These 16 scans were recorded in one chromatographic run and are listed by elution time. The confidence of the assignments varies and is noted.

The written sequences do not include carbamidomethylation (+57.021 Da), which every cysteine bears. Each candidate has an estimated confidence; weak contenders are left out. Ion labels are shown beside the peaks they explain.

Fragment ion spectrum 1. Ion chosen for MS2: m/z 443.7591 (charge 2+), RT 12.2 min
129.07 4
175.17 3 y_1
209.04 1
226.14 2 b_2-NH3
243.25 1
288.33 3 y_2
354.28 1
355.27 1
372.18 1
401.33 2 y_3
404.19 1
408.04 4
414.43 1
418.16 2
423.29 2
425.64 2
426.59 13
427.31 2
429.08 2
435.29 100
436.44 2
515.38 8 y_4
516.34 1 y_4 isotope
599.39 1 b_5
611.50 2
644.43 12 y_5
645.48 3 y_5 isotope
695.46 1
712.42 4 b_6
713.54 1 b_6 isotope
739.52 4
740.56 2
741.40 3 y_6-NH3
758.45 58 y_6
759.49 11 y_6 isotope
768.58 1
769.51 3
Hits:
1. KNENLLR (prob. 99%)
PTMs: none
Mass error: +0.5 ppm
Bond coverage: 6 of 6

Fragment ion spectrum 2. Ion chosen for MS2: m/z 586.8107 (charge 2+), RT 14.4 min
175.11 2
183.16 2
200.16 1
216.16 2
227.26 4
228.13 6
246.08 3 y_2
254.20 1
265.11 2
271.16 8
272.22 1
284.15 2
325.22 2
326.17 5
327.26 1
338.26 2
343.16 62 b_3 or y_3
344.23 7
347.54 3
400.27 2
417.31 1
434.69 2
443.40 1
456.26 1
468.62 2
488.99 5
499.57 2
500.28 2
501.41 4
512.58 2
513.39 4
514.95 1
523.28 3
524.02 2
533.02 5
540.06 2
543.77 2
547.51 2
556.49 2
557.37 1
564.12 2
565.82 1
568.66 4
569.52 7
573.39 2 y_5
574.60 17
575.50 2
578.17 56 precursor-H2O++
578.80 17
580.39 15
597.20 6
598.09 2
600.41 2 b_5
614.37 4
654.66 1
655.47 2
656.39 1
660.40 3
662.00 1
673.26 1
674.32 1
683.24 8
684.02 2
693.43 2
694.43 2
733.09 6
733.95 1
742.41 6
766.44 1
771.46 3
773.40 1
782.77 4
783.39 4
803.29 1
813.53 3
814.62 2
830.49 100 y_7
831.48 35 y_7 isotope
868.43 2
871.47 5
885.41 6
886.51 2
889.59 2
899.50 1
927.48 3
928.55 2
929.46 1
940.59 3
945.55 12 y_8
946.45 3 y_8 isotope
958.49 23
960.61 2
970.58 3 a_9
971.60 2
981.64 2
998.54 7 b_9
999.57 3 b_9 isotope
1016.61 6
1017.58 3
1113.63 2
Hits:
1. LNDTRVMPAR (prob. 85%)
PTMs: none
Mass error: -5.4 ppm
Bond coverage: 5 of 9

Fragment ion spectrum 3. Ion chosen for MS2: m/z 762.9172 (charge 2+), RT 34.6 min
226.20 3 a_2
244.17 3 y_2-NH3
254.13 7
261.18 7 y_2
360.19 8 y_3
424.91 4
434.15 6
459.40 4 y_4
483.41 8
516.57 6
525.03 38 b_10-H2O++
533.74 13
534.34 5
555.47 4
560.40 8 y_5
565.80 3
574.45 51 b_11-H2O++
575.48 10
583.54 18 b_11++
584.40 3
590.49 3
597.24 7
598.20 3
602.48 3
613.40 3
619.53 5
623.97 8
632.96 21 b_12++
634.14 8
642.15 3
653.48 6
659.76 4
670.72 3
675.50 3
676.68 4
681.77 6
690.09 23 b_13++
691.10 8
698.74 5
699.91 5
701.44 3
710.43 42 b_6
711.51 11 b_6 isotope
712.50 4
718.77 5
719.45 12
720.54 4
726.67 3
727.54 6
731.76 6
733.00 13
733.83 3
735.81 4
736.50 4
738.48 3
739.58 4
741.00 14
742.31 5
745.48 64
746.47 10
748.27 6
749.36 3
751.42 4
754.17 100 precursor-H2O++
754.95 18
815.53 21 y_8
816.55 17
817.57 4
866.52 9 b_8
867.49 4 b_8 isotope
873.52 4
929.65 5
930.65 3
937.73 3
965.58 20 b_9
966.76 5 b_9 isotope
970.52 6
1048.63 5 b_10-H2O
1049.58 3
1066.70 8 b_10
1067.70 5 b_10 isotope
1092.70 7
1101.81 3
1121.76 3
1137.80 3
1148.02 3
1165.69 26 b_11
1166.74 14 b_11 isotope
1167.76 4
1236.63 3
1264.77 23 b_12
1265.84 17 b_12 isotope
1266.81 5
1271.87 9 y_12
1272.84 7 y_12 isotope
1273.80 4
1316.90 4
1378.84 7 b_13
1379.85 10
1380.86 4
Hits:
1. RPGHFDGVVTVVNK (prob. 90%)
2. RPGFHDGVVTVVNK (prob. 5%)
The order of two neighbouring residues is in doubt.
PTMs: none
Mass error: -0.7 ppm
Bond coverage: 8 of 13

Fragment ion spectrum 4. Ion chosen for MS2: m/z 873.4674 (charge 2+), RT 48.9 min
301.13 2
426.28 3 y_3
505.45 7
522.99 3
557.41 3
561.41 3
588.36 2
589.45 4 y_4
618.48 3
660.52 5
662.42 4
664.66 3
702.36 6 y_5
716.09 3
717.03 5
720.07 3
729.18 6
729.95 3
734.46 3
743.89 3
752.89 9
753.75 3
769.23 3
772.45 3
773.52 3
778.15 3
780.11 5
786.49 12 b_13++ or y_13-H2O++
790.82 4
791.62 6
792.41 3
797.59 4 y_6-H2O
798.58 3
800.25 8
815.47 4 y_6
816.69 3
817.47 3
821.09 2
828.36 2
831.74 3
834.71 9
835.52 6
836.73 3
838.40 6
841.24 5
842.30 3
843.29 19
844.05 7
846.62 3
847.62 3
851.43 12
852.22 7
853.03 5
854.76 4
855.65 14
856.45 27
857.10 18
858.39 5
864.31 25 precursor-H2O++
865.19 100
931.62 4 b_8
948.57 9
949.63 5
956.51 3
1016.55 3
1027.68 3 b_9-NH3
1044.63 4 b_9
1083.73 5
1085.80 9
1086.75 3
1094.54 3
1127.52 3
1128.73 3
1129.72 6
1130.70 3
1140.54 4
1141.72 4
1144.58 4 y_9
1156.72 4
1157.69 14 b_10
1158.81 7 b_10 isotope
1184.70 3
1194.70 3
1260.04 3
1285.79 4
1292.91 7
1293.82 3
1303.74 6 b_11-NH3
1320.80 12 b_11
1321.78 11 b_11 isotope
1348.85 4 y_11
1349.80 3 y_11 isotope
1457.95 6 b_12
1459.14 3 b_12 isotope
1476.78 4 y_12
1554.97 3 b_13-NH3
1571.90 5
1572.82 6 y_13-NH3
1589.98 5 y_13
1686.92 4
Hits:
1. RLQGFNTNILYHNR (prob. 99%)
PTMs: none
Mass error: +4.6 ppm
Bond coverage: 9 of 13

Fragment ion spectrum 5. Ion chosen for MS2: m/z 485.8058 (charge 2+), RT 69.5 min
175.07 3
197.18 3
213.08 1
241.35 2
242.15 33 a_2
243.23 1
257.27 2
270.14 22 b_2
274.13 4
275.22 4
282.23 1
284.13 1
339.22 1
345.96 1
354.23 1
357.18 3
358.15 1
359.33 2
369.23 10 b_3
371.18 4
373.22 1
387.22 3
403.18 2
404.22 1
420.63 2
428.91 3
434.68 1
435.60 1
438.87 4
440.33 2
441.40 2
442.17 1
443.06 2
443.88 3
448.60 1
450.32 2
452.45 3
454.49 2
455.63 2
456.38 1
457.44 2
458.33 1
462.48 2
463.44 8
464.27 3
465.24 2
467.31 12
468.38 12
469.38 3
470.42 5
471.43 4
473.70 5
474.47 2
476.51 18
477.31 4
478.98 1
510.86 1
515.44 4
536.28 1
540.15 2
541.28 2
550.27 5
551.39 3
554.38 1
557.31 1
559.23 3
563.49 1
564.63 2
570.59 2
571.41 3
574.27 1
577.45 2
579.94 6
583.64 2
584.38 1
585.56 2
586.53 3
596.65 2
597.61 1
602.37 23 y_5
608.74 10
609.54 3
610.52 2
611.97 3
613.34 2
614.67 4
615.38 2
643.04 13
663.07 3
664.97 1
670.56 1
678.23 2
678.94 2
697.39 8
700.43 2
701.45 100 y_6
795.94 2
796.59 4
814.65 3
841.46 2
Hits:
1. IRVENVLK (prob. 55%)
2. GVLVELKGR (prob. 5%)
The evidence is split between these peptides.

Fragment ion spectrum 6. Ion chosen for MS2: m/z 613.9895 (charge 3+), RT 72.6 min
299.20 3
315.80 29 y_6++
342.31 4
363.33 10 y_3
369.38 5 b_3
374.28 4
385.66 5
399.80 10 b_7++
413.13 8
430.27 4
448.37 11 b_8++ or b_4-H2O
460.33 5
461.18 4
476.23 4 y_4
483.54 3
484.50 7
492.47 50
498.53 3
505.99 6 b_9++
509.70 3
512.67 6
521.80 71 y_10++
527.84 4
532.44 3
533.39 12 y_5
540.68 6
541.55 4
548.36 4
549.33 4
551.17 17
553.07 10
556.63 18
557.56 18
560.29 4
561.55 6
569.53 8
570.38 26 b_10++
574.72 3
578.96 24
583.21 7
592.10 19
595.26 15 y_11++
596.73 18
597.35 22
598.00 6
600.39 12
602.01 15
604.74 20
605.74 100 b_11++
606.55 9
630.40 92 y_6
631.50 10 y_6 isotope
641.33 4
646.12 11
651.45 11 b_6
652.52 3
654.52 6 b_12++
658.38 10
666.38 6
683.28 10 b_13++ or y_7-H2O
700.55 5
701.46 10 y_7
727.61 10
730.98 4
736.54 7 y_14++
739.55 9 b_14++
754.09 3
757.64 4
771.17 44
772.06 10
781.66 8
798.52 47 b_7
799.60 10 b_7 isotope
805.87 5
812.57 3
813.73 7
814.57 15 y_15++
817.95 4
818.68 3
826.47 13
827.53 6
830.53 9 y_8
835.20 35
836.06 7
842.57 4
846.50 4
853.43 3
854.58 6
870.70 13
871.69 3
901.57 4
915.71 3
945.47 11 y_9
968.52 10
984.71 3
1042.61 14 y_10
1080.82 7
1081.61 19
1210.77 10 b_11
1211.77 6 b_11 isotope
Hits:
1. LVRPANFPDEAPGIGMR (prob. 99%)
PTMs: none
Mass error: +0.3 ppm
Bond coverage: 11 of 16

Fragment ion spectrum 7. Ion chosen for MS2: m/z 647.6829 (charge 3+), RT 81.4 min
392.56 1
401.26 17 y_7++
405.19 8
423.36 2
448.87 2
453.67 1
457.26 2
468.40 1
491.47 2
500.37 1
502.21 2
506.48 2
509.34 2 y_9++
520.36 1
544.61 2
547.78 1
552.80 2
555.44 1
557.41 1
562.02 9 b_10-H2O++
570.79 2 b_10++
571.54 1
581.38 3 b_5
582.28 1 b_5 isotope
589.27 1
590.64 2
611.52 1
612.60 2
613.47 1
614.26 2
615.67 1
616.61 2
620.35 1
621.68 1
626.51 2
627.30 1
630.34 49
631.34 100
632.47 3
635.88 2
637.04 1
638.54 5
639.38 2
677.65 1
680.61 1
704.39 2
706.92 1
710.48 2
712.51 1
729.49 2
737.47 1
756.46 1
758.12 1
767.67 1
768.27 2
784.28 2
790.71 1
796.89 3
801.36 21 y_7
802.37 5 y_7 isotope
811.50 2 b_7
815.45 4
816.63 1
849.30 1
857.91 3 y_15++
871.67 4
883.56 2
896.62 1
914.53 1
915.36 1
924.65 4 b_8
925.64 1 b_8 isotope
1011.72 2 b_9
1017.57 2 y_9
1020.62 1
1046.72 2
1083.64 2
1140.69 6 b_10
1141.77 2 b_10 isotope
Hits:
1. LIIKLETISEPDENGNR (prob. 99%)
PTMs: none
Mass error: +2.8 ppm
Bond coverage: 6 of 16

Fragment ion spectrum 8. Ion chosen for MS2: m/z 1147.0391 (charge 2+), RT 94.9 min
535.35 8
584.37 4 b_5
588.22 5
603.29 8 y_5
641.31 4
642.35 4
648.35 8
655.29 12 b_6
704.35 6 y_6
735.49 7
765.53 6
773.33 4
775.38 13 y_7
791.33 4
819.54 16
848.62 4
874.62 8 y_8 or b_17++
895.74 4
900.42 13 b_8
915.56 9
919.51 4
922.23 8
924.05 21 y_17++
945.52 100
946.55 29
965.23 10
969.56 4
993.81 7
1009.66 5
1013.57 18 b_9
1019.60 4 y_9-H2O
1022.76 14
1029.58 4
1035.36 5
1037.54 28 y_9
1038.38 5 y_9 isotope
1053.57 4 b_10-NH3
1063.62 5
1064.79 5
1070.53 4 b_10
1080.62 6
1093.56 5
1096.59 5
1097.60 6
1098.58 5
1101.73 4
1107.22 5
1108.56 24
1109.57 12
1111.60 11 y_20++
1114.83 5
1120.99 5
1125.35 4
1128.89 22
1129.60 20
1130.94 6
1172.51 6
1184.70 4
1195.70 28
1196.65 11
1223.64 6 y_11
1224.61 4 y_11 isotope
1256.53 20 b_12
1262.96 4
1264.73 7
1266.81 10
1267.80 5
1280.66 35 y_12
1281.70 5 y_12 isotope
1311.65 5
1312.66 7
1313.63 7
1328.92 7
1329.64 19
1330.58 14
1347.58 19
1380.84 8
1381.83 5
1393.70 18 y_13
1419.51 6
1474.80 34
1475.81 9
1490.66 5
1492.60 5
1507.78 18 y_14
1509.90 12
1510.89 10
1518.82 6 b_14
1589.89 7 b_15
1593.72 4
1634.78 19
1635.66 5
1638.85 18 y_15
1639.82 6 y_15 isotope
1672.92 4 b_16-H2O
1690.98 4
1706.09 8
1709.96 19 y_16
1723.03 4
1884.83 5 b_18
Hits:
1. AFLDHAMNLGADYVATGHYAR (prob. 90%)
PTMs: none
Mass error: -4.8 ppm
Bond coverage: 13 of 20

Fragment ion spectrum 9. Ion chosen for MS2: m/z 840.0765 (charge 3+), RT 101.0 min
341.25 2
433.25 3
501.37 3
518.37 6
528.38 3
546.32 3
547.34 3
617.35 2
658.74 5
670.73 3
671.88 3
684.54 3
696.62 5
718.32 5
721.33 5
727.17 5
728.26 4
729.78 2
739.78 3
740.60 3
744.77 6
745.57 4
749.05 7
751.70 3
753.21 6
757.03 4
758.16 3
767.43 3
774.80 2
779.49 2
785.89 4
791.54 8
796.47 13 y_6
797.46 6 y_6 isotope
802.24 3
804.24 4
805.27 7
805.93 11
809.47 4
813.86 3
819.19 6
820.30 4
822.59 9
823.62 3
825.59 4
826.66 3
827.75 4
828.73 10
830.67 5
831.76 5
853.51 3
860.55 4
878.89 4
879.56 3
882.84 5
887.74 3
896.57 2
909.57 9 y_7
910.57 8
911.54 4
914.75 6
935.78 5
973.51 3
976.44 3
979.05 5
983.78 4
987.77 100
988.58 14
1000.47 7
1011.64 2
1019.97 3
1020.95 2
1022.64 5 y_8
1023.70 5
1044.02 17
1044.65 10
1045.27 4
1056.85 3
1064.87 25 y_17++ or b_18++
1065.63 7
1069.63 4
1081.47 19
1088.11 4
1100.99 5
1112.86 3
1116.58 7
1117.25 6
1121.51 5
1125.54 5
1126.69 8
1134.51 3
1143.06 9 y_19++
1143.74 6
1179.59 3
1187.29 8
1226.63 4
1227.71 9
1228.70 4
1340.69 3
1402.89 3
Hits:
1. SFGVSNFNHSQYQLLNQYIMK (prob. 99%)
PTMs: none
Mass error: -1.4 ppm
Bond coverage: 4 of 20

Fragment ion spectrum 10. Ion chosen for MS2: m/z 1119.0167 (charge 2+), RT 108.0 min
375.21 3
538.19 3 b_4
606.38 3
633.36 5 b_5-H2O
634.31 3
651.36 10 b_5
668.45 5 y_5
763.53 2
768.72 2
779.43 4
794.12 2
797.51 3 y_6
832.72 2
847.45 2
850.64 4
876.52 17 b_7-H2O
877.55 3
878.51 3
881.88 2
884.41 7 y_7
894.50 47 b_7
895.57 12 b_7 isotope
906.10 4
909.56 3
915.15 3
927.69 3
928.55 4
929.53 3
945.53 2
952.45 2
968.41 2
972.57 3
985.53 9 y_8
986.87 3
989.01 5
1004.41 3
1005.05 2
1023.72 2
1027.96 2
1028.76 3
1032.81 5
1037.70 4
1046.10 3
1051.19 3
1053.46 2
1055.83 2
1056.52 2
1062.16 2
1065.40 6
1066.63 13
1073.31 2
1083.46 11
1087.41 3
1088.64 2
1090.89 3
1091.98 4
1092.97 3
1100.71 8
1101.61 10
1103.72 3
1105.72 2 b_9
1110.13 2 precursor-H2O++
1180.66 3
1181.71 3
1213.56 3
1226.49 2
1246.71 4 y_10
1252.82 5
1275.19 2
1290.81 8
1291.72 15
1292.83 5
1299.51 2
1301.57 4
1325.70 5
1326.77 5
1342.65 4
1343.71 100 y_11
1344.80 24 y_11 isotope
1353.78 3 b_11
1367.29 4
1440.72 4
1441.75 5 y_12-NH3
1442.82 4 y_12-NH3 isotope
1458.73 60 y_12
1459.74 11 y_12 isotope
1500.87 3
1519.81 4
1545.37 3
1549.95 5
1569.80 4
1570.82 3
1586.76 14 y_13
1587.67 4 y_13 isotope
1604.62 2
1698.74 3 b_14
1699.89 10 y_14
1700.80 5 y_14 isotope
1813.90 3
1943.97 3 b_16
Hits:
1. FNFELKDPNFTSEENMFK (prob. 99%)
PTMs: none
Mass error: +1.9 ppm
Bond coverage: 12 of 17

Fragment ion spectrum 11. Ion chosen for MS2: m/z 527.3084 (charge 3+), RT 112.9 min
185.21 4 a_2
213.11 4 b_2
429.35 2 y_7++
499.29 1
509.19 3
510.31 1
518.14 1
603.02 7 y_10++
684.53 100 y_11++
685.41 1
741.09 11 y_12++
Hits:
1. VLYFAEIKDILQK (prob. 90%)
PTMs: none
Mass error: +0.8 ppm
Bond coverage: 4 of 12

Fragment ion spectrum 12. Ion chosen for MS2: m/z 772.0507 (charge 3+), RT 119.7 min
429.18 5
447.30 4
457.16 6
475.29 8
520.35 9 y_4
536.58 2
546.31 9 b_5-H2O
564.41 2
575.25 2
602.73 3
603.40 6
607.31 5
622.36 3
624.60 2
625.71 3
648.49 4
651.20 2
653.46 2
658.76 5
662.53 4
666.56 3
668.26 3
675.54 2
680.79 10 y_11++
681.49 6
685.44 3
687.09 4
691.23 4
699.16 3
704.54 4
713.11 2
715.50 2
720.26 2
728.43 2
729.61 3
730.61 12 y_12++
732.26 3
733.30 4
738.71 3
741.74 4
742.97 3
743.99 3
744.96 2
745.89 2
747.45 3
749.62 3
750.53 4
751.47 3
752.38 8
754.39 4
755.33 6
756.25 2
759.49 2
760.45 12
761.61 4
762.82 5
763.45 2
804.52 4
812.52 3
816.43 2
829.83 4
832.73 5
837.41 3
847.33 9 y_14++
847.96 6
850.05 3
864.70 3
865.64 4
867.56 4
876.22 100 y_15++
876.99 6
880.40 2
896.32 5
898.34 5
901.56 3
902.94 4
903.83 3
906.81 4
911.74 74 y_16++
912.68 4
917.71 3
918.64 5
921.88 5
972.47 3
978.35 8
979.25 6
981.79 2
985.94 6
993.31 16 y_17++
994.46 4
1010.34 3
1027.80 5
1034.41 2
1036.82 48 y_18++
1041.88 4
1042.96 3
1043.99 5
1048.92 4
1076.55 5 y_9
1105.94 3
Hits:
1. ELSYAGFSVFHDEALQPLYK (prob. 99%)
PTMs: none
Mass error: -0.6 ppm
Bond coverage: 9 of 19

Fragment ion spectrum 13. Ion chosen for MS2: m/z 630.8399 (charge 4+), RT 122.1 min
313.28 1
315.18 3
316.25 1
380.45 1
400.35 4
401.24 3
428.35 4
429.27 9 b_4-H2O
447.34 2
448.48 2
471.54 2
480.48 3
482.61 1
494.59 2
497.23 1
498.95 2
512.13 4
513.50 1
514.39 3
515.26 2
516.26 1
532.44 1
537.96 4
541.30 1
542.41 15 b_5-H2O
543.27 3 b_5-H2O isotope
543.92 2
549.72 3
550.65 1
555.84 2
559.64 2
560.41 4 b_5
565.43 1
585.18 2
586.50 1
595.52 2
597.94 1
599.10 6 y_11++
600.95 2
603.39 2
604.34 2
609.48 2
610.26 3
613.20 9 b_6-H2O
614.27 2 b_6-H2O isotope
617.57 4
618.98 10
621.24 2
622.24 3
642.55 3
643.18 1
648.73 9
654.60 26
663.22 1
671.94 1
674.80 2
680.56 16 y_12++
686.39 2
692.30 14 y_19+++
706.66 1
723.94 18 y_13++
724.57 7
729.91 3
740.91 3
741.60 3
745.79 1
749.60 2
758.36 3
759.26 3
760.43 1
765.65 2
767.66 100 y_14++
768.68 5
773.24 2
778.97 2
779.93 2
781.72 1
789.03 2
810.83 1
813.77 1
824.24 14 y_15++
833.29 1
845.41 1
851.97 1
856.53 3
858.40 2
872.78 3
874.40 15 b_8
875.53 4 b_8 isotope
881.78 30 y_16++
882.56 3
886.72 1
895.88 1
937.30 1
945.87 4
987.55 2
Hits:
1. EGFLLAQDISSYSLTIVAHEAKK (prob. 99%)
PTMs: none
Mass error: +1.3 ppm
Bond coverage: 8 of 22

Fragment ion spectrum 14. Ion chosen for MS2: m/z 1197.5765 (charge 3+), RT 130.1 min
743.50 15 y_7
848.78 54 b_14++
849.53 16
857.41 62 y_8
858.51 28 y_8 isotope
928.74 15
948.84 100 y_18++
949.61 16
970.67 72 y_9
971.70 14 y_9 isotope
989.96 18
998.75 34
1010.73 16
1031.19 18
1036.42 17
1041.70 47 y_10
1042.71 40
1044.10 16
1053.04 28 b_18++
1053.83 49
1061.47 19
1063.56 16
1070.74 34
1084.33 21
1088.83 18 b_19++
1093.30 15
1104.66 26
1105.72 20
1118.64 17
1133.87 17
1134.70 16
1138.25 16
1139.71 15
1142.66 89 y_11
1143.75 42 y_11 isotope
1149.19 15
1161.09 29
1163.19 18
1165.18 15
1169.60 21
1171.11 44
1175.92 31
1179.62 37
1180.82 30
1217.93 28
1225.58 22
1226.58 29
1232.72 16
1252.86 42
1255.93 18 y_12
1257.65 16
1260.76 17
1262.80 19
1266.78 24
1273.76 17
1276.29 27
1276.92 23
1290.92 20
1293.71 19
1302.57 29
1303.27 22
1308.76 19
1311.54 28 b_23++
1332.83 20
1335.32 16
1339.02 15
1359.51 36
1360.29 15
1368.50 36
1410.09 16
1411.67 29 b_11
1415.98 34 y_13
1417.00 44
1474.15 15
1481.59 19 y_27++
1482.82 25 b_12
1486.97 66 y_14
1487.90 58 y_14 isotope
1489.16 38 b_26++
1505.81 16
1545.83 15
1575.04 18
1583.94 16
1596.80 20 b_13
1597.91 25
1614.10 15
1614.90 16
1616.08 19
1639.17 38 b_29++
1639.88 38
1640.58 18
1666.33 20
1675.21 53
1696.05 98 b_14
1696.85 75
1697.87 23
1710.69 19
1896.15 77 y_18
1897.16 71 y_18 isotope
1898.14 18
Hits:
1. LTFMHAYNCICANVPAQIACITALNEGLEAPK (prob. 99%)
PTMs: only the fixed ones
Mass error: -3.2 ppm
Bond coverage: 15 of 31

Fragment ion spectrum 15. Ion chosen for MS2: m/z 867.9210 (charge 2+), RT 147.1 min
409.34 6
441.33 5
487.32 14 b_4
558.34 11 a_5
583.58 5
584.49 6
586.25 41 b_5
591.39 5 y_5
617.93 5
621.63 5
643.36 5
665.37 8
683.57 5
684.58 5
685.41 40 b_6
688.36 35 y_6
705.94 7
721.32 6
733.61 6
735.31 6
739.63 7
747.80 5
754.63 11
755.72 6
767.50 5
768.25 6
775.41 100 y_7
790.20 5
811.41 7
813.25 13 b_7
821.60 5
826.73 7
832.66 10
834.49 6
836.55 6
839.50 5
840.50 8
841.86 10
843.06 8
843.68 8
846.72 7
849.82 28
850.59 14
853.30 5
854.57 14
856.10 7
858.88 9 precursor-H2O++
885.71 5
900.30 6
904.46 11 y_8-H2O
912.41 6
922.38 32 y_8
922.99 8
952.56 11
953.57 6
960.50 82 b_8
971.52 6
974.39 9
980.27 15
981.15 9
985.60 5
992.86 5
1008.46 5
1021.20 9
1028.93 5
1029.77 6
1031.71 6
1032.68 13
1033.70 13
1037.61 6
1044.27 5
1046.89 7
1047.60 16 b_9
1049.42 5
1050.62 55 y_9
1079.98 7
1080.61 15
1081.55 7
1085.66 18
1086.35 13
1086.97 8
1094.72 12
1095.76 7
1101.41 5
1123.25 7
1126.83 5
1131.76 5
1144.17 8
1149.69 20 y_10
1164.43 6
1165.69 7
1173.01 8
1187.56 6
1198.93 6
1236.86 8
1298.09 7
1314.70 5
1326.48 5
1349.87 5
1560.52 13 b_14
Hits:
1. [Gln->pyro-Glu]-QLFDVVQFSPEDATR (prob. 99%)
PTMs: cyclisation to pyroglutamate on the N-terminus
Mass error: +0.8 ppm
Bond coverage: 8 of 14

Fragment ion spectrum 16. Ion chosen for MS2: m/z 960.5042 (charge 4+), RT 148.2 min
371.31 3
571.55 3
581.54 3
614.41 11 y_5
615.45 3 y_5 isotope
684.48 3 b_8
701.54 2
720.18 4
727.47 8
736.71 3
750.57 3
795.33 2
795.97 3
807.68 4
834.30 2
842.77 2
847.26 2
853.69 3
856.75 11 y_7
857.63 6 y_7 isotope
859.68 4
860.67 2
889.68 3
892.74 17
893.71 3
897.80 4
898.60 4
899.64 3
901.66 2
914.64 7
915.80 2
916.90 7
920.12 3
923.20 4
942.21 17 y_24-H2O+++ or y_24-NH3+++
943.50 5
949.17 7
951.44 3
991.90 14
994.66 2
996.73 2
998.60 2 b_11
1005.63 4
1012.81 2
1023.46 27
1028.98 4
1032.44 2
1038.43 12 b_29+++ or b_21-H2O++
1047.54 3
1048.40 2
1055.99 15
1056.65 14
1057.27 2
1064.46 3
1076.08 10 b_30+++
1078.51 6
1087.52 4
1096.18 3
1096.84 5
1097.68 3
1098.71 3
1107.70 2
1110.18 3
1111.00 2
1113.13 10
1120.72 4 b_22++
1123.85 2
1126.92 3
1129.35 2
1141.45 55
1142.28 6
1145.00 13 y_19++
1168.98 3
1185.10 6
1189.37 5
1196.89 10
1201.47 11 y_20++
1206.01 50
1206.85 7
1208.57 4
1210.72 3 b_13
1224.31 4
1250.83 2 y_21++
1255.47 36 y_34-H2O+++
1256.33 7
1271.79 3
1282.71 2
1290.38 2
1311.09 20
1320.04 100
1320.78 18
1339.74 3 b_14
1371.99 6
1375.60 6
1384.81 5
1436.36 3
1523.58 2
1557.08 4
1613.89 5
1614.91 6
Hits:
1. GGKGGVDLANEVLEVIDQPNSFKPLYELELPLEQK (prob. 99%)
PTMs: none
Mass error: -4.3 ppm
Bond coverage: 9 of 34

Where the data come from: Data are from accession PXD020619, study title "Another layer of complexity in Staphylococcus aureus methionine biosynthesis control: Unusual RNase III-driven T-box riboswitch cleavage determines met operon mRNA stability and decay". organism=Staphylococcus aureus subsp. aureus str. Newman. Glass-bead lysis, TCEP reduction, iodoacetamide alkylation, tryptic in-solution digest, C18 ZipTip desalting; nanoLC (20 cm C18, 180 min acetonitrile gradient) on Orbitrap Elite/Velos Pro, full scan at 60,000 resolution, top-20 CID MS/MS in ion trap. Recorded for this sample: strain: Newman; material: cells; medium: chemically defined medium without methionine; treatment: methionine addition after methionine deprivation; dose: 10 mM methionine; time: 240 min after methionine addition; method: Orbitrap Elite, label-free. The digestion used trypsin. MS/MS fragmentation: CID. Fragments were measured at unit resolution, so match them within 0.5 m/z.